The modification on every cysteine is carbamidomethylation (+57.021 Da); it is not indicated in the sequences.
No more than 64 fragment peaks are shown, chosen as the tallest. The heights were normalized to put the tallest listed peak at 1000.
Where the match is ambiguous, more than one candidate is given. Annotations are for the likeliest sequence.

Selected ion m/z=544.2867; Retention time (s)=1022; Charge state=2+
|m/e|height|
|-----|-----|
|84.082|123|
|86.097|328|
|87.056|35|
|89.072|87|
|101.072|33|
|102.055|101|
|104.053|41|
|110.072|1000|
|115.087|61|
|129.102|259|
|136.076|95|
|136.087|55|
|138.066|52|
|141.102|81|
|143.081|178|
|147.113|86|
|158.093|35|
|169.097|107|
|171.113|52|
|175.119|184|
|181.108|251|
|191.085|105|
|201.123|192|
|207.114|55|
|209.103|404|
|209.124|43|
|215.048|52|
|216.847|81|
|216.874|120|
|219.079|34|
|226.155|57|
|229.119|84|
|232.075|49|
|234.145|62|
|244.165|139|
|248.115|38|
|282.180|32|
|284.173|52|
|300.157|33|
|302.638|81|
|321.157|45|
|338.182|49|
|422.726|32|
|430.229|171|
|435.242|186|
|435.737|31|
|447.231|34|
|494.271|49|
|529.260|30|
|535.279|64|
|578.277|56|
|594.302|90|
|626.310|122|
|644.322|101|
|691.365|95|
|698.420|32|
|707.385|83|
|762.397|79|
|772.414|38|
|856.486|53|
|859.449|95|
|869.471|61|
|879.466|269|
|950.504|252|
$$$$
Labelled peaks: 175.12 y(1) +R, 338.18 y(2) +Y, 494.27 y(4) +GV, 879.47 y(8), 950.50 y(9) +A, 209.10 b(2) +HA, 594.30 b(6), 158.09 y(1)-NH3, 321.16 y(2)-NH3, 248.12 b(3)-H2O, 181.11 a(2), 535.28 p-H2O²⁺, 171.11 LG internal, 86.10 Imm-L/I, 87.06 Imm-N, 110.07 Imm-H, 136.08 Imm-Y
Proposed peptide: HAGNTLGVYR
Probability correct: 99%
Mods: none | Formula: C47H74N16O14 | Theoretical neutral mass: 1086.5570 Da | Cleavages seen: 5 of 9 | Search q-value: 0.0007 | Species: Echinococcus multilocularis | Measured neutral mass: 1086.559 Da | Residues the ladder does not order: G3-L6, G7-V8
Likely interfering peptide: VEPAINTESK, charge 2, m/z 544.29; its peaks: 147.11 y(1), 229.12 b(2), 234.15 y(2), 578.28 y(5), 691.37 y(6), 762.40 y(7), 859.45 y(8)

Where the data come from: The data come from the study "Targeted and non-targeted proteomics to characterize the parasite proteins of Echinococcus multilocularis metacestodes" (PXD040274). In terms of species, the sample is from Echinococcus multilocularis. Proteolytic enzyme: trypsin. The spectra were recorded with HCD fragmentation.